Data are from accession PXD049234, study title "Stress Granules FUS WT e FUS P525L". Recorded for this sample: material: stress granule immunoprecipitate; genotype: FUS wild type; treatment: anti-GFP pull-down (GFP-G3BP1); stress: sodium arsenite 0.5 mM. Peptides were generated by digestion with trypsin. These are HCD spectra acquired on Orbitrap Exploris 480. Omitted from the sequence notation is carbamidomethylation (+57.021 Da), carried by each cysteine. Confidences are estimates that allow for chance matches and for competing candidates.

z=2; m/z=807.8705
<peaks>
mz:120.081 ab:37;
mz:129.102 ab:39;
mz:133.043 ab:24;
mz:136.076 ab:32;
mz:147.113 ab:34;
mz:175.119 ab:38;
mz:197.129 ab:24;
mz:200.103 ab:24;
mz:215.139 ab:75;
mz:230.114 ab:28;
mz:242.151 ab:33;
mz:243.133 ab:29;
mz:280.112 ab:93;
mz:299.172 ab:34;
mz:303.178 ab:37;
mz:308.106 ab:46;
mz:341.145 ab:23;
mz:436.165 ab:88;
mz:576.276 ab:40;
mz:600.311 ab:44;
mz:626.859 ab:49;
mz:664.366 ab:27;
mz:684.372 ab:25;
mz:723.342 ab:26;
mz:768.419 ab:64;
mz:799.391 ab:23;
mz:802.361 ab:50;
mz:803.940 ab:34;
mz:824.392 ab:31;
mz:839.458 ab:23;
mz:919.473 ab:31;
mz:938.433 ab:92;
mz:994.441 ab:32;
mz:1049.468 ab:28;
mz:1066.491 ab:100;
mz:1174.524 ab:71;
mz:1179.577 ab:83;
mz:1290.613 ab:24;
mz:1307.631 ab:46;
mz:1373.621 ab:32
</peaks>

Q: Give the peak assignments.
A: 175.12 y1 +R, 303.18 y2 +Q, 576.28 y5 +GSE, 723.34 y6 +F, 824.39 y7 +T, 938.43 y8 +N, 1066.49 y9 +Q, 1179.58 y10 +L, 1307.63 y11 +Q, 308.11 b2 +CF, 436.17 b3 +Q, 1049.47 y9-NH3, 1290.61 y11-NH3, 133.04 a1, 280.11 a2, 242.15 internal QL, 120.08 imm. F

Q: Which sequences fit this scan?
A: CFQLQNTFGSEQR
Reliability: high, 99%
Close rivals: n/a